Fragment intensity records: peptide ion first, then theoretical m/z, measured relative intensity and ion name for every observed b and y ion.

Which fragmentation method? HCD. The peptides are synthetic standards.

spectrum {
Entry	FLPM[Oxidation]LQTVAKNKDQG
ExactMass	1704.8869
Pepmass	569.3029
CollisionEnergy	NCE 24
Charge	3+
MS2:
261.160 ... 19 (b2)
601.330 ... 1 (y11^2)
674.848 ... 3 (y12^2)
723.375 ... 100 (y13^2)
760.395 ... 1 (y7)
}

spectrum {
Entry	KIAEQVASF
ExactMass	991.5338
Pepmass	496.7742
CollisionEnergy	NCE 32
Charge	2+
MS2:
166.086 ... 100 (y1)
242.186 ... 2 (b2)
253.118 ... 78 (y2)
285.666 ... 7 (b5^2)
313.223 ... 5 (b3)
324.155 ... 3 (y3)
335.200 ... 3 (b6^2)
551.282 ... 1 (y5)
570.325 ... 36 (b5)
669.393 ... 39 (b6)
740.430 ... 27 (b7)
827.462 ... 12 (b8)
}

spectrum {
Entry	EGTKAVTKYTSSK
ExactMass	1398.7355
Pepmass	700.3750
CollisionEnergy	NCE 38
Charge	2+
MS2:
147.113 ... 37 (y1)
187.071 ... 14 (b2)
234.145 ... 53 (y2)
288.119 ... 9 (b3)
321.177 ... 52 (y3)
416.214 ... 15 (b4)
422.225 ... 58 (y4)
487.251 ... 34 (b5)
492.772 ... 6 (y9^2)
556.819 ... 24 (y10^2)
585.288 ... 57 (y5)
586.320 ... 24 (b6)
607.343 ... 9 (y11^2)
627.322 ... 6 (b12^2)
635.854 ... 17 (y12^2)
687.367 ... 8 (b7)
713.383 ... 32 (y6)
814.430 ... 76 (y7)
913.499 ... 62 (y8)
978.525 ... 4 (b9)
984.536 ... 100 (y9)
1079.573 ... 4 (b10)
1112.631 ... 13 (y10)
}

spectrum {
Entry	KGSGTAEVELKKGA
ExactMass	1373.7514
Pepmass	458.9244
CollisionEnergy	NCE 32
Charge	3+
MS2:
147.076 ... 10 (y2)
186.124 ... 5 (b2)
258.679 ... 19 (y5^2)
273.156 ... 3 (b3)
275.171 ... 68 (y3)
316.156 ... 6 (b7^2)
323.200 ... 9 (y6^2)
330.177 ... 4 (b4)
365.690 ... 1 (b8^2)
372.734 ... 38 (y7^2)
403.266 ... 53 (y4)
431.225 ... 23 (b5)
437.256 ... 6 (y8^2)
472.774 ... 6 (y9^2)
502.262 ... 59 (b6)
516.350 ... 55 (y5)
523.298 ... 5 (y10^2)
551.809 ... 9 (y11^2)
595.325 ... 9 (y12^2)
623.836 ... 33 (y13^2)
631.305 ... 100 (b7)
643.359 ... 3 (b13^2)
645.393 ... 64 (y6)
730.373 ... 19 (b8)
744.461 ... 25 (y7)
859.416 ... 9 (b9)
873.504 ... 9 (y8)
944.541 ... 6 (y9)
972.500 ... 3 (b10)
}

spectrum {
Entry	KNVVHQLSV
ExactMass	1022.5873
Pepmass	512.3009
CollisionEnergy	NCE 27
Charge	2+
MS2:
118.086 ... 15 (y1)
205.118 ... 82 (y2)
243.145 ... 5 (b2)
289.674 ... 3 (b5^2)
318.202 ... 11 (y3)
342.214 ... 11 (b3)
353.703 ... 98 (b6^2)
410.245 ... 100 (b7^2)
441.282 ... 20 (b4)
446.261 ... 13 (y4)
453.761 ... 98 (b8^2)
578.341 ... 32 (b5)
583.320 ... 28 (y5)
682.388 ... 8 (y6)
706.399 ... 21 (b6)
781.457 ... 6 (y7)
895.500 ... 17 (y8)
}